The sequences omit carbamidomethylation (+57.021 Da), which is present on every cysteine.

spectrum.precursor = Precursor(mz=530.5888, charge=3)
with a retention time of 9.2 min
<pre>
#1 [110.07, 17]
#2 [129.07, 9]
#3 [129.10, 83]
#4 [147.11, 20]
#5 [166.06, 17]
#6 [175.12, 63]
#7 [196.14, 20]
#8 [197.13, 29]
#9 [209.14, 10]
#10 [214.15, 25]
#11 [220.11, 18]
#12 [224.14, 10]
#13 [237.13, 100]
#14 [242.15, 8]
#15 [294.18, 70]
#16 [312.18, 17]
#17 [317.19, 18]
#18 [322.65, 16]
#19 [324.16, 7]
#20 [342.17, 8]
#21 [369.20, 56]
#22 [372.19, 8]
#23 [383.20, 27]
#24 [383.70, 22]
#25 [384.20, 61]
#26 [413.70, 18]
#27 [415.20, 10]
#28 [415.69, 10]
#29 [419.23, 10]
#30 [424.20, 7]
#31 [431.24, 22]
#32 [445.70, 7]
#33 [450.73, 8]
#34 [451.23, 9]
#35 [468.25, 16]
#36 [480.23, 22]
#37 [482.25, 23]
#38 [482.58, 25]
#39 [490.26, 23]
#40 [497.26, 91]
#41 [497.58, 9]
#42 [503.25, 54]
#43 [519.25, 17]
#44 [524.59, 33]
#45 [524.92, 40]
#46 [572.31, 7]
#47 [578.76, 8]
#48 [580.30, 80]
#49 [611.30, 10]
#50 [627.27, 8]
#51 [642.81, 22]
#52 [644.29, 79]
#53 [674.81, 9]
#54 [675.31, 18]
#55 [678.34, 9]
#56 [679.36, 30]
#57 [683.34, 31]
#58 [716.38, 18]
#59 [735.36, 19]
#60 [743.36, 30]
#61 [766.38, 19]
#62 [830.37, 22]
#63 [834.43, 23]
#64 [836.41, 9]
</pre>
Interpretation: QLKDSQM[+15.9949]VM[+15.9949]QGHR (high, 99%)
Molecular formula: C63H108N22O22S2 | Calculated monoisotopic mass: 1588.7450 Da | Error: -0.3 ppm
Explained peaks: {"110.07": "imm. H", "175.12": "y1", "214.15": "a2", "224.14": "b2-H2O", "242.15": "b2", "312.18": "y2", "322.65": "y5++", "342.17": "b6-NH3++", "369.20": "y3", "372.19": "y6++", "413.70": "y7-CH4SO++", "415.20": "b7-H2O++", "415.69": "b7-NH3++", "424.20": "b7++", "445.70": "y7++", "468.25": "b4-NH3", "480.23": "y4-NH3", "497.26": "y4", "524.59": "p-H2O+++", "524.92": "p-NH3+++", "580.30": "y5-CH4SO", "627.27": "y5-NH3", "642.81": "y11-CH4SO++", "644.29": "y5", "674.81": "y11++", "679.36": "y6-CH4SO", "743.36": "y6", "830.37": "b7-NH3"}
Probably co-isolated: QLEKEQTGSTGASGAK, 3+, precursor 531.27. Ions: y1 147.11, y6 490.26, y8 678.34, y9 735.36, y10 836.41

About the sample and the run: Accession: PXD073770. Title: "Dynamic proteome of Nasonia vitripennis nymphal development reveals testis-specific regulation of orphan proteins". The sample originates from Nasonia vitripennis. Proteins were cut into peptides with trypsin. Instrument: Q Exactive HF.